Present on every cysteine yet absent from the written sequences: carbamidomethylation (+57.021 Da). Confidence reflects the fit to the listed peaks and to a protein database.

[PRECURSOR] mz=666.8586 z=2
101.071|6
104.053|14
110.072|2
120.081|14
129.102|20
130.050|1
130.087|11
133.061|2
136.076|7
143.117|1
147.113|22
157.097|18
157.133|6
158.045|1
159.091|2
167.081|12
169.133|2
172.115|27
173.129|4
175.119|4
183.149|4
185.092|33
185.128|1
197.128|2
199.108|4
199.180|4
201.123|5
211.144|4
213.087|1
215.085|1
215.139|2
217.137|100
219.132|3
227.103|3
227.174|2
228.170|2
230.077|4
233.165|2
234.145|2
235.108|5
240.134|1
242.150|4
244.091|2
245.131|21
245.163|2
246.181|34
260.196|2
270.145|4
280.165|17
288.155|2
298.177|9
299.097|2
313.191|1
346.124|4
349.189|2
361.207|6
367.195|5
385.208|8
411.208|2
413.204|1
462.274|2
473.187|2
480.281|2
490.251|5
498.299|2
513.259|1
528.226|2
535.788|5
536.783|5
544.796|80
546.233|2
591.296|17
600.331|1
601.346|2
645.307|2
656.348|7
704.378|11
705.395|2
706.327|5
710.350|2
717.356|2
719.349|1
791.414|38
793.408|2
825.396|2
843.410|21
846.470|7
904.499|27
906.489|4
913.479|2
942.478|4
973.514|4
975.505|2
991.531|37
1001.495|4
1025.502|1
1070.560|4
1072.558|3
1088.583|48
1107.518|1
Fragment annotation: 147.113 -> y(1) | 246.181 -> y(2) | 361.207 -> y(3) | 490.251 -> y(4) | 591.296 -> y(5) | 704.378 -> y(6) | 791.414 -> y(7) | 904.499 -> y(8) | 991.531 -> y(9) | 1088.583 -> y(10) | 544.796 -> y(10)++ | 245.131 -> b(2) | 129.102 -> y(1)-H2O | 130.087 -> y(1)-NH3 | 228.170 -> y(2)-H2O | 973.514 -> y(9)-H2O | 535.788 -> y(10)-H2O++ | 411.208 -> b(4)-H2O | 217.137 -> a(2) | 157.097 -> int PS-CO | 167.081 -> int PS-H2O | 173.129 -> int SL-CO | 183.149 -> int LP-CO | 185.092 -> int PS | 197.128 -> int LT-H2O | 201.123 -> int SL | 211.144 -> int LP | 215.139 -> int LT | 270.145 -> int SLS-H2O | 280.165 -> int LPS-H2O | 288.155 -> int SLS | 298.177 -> int LPS | 346.124 -> int TED | 385.208 -> int PSLS | 104.053 -> Imm-M
Best hit: MLPSLSLTEDVK 0.99
Mods: none
Chemical formula: C58H101N13O20S
Monoisotopic mass: 1331.7007 Da
Bonds covered: 10 of 11
From protein: Interferon regulatory factor 5 (IRF5, Q13568)
Neutral mass: 1331.703 Da
Residues whose order the peaks leave open: M1-L2

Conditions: Sample species: Homo sapiens. Experimental condition: material: peripheral blood mononuclear cell nuclear extract; treatment: none (nuclear proteome); extract: nuclear extract, FASP digest; method: label-free, SAX fractionation; fraction: SAX pH 8. The digestion used trypsin. The method of fragmentation was HCD.